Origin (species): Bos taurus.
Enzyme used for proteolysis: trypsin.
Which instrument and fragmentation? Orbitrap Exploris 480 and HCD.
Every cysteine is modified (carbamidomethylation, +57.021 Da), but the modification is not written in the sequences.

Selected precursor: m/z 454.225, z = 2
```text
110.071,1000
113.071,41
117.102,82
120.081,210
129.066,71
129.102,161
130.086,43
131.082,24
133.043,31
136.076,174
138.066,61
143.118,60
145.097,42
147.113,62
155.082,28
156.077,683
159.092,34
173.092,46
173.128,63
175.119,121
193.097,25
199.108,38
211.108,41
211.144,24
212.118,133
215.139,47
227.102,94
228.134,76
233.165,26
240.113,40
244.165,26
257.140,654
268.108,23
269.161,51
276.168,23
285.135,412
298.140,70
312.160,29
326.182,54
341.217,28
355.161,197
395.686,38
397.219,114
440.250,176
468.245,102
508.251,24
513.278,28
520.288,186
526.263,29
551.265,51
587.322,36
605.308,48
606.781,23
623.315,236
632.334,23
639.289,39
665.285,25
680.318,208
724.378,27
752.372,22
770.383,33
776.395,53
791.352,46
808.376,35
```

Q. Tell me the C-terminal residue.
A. H = histidine.

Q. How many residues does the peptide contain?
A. 8 residues long.

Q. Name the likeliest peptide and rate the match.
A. HFPEAGIH
ID confidence: confident

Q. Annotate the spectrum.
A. 110.071 -> imm. H; 120.081 -> imm. F; 129.066 -> internal AG; 138.066 -> y(1)-H2O; 156.077 -> y(1); 199.108 -> internal PE-CO; 227.102 -> internal PE; 257.140 -> a(2); 269.161 -> y(2); 285.135 -> b(2); 298.140 -> internal PEA; 312.160 -> y(6)^2; 326.182 -> y(3); 355.161 -> internal PEAG; 397.219 -> y(4); 468.245 -> internal PEAGI; 508.251 -> y(5)-H2O; 526.263 -> y(5); 605.308 -> y(6)-H2O; 623.315 -> y(6); 639.289 -> b(6); 724.378 -> a(7); 752.372 -> b(7); 770.383 -> y(7)